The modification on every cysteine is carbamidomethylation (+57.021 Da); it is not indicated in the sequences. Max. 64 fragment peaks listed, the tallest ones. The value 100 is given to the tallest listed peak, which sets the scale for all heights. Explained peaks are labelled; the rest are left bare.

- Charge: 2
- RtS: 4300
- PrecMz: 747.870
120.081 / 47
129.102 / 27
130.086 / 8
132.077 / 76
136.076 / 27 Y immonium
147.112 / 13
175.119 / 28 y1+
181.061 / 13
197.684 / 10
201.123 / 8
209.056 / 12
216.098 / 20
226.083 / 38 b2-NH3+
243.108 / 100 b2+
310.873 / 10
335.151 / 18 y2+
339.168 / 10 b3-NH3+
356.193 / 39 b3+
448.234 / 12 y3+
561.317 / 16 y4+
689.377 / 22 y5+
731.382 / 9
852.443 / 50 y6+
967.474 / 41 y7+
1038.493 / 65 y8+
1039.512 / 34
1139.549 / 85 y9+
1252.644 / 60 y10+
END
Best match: NQLTADYQLLCR
Match confidence: 99%
Other contenders: none
Modified residues: only the fixed ones; Theoretical neutral mass: 1493.7297 Da; Precursor neutral mass: 1493.725 Da

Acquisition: enzyme=trypsin. Spectrometer: Q Exactive HF.